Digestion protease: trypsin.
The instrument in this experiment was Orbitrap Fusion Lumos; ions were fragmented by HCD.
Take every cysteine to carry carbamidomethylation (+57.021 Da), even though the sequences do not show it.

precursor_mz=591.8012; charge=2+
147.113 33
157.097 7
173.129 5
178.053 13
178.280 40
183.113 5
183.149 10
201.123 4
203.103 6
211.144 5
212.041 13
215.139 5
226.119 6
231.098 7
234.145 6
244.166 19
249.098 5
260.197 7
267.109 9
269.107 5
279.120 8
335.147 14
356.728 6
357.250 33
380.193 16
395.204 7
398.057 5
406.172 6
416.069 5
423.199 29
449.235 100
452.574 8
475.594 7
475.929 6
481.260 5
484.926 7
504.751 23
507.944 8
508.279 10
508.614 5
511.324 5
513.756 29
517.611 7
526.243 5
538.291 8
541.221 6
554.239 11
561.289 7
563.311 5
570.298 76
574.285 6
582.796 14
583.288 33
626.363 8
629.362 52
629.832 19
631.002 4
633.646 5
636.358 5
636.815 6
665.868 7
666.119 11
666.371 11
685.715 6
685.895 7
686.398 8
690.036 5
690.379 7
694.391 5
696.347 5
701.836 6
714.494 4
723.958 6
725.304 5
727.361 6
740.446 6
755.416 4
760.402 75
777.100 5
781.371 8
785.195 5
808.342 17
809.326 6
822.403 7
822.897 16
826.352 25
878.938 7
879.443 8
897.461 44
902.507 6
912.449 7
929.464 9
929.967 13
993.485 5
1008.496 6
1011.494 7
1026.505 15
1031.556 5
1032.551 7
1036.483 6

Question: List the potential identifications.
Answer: [Carbamyl]-LEHMGNTPLK (high, 85%)

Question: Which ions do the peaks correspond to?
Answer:
y(8)++ 449.24
y(7) 760.40
y(6) 629.36
y(8) 897.46
precursor-NH3++ 583.29
y(1) 147.11
y(3) 357.25
y(9)++ 513.76
b(3) 423.20
b(7) 826.35
y(9)-H2O++ 504.75
b(7)-H2O 808.34
y(9) 1026.51
precursor-H2O++ 582.80
b(4) 554.24
int. PL-CO 183.15
int. EH 267.11
y(8)-H2O 879.44
y(2) 260.20
b(1) 157.10
a(3) 395.20
b(7)-NH3 809.33
y(9)-H2O 1008.50
b(9) 1036.48
int. EH-H2O 249.10
int. HM 269.11
int. PL 211.14
a(4) 526.24
b(6) 725.30